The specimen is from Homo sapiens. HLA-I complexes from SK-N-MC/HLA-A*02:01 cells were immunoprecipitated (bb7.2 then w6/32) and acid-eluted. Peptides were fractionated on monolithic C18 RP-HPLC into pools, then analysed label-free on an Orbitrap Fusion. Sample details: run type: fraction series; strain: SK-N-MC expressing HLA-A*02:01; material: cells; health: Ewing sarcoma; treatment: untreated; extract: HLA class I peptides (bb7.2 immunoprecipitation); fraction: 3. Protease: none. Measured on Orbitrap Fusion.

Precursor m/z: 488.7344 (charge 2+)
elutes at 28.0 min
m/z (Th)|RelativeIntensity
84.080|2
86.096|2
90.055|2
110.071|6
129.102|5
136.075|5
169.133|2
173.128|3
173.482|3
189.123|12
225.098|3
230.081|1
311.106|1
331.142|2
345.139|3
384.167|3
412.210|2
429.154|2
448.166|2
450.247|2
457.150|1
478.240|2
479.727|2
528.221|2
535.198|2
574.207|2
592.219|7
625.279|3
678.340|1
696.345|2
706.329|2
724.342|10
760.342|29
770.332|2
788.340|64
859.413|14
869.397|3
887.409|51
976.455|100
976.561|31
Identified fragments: 90.055 (y1); 110.071 (Imm-H); 136.075 (Imm-Y); 189.123 (y2); 225.098 (int HS); 311.106 (b2); 345.139 (b6 2+); 384.167 (b3-CH4SO); 429.154 (int M[Oxidation]HSG); 448.166 (b3); 479.727 (precursor-H2O 2+); 528.221 (b5-CH4SO); 535.198 (b4); 574.207 (b5-H2O); 592.219 (b5); 724.342 (b7-CH4SO); 760.342 (a7); 770.332 (b7-H2O); 788.340 (b7); 859.413 (a8); 869.397 (b8-H2O); 887.409 (b8); 976.455 (precursor)
Suggested sequence: YM[Oxidation]HSGPVVA
Posterior probability: 0.99
PTMs: oxidation on M2
Molecular formula: C43H65N11O13S
Precursor error: +6.0 ppm
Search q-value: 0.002
Measured neutral mass: 975.454 Da
Order taken from the database: Y1-M2